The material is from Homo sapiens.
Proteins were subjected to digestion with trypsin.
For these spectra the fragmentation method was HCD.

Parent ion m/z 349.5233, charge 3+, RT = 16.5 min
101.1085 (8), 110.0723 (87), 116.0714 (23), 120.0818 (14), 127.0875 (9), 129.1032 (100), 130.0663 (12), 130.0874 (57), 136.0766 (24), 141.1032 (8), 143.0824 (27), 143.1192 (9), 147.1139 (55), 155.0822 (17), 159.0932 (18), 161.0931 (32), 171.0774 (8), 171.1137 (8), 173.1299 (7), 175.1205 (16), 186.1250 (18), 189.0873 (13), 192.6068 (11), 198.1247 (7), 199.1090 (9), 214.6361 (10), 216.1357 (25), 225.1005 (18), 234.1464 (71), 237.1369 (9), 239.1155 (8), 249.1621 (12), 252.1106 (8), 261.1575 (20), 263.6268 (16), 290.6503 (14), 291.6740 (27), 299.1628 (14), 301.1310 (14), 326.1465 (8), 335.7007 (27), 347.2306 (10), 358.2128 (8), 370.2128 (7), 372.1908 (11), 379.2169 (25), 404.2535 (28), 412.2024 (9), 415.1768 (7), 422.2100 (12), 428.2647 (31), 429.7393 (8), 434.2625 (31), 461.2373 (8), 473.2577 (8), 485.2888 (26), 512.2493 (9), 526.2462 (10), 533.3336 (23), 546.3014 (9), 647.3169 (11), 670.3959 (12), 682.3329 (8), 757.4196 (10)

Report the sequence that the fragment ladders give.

The precursor m/z of 349.5233 at charge 3+ translates to a neutral mass of 1045.548 Da.

Reading from the C-terminal end, the y series starts at water plus a proton (19.018):
y1 147.1139: +128.0961 = K
y2 234.1464: +87.0325 = S
y3 347.2306: +113.0842 = L/I
y4 434.2625: +87.0319 = S
y5 533.3336: +99.0711 = V
y6 670.3959: +137.0623 = H
y7 757.4196: +87.0237 = S
From the last y ion to the whole peptide (MH+): 289.14 = a gap, not read here

Sequence with mass gaps: [289.14]SHVSLSK. Read L as L or I.

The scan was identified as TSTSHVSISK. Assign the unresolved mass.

TST weighs 289.127, for the gap of 289.14.
Total: 1045.540 Da calculated, 1045.548 Da from the precursor.

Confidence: confident
Explained peaks:
* 147.11 = y1
* 234.15 = y2
* 347.23 = y3
* 434.26 = y4
* 533.33 = y5
* 670.40 = y6
* 335.70 = y6++
* 757.42 = y7
* 379.22 = y7++
* 429.74 = y8++
* 473.26 = y9++
* 189.09 = b2
* 129.10 = y1-H2O
* 130.09 = y1-NH3
* 216.14 = y2-H2O
* 370.21 = y7-H2O++
* 171.08 = b2-H2O
* 161.09 = a2
* 225.10 = internal SH
* 237.14 = internal HV
* 326.15 = internal TSH
* 101.11 = immonium K
* 110.07 = immonium H